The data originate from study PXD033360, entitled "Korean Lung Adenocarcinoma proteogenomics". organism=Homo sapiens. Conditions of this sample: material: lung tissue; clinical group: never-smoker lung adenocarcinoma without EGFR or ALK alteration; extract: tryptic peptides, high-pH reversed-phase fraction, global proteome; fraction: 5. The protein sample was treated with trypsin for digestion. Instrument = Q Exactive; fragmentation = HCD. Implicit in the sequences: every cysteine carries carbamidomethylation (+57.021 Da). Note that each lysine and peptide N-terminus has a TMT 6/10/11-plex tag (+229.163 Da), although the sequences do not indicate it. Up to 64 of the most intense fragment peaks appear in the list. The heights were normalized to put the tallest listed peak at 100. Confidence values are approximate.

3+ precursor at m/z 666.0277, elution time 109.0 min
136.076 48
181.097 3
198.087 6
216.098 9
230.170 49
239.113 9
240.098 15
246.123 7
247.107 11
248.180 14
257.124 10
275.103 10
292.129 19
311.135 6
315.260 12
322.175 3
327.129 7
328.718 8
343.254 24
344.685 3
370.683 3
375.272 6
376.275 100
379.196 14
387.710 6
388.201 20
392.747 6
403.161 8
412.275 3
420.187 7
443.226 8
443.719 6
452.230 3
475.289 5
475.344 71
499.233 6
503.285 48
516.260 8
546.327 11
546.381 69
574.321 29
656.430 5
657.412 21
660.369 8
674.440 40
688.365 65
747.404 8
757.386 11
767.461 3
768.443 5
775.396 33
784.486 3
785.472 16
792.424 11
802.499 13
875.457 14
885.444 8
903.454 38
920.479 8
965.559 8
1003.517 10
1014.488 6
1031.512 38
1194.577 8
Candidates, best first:
#1 ICANSQQYQQAVK: 99%
Elemental formula: C80[13C]8H144N22[15N]2O26S
Precursor error: -0.0 ppm
Share of listed intensity explained: 80%
Cleavages seen: 12 of 12
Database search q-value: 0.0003
From protein: Periplakin (PPL, O60437)
Location: 787-799
Precursor neutral mass: 1995.061 Da
Order taken from the database: none
Fragment assignments: y1 (376.275) | y2 (475.344) | y3 (546.381) | b4 (688.365) | cleaved tag (230.170) | immonium Y (136.076) | b2 (503.285) | y4 (674.440) | b6 (903.454) | b7 (1031.512) | b5 (775.396) | b3 (574.321) | b1 (343.254) | y4-17 (657.412) | int QY (292.129) | y5-17 (785.472) | a6 (875.457) | y5 (802.499) | a1 (315.260) | b5-18 (757.386) | a3 (546.327) | int QQ (257.124) | a7 (1003.517) | int SQ (216.098) | b8 (1194.577) | y6 (965.559) | b6-18 (885.444) | y11^2+ (747.404) | a4 (660.369) | int QQY (420.187) | b7-17 (1014.488) | int SQ-18 (198.087) | y4-18 (656.430) | a2 (475.289)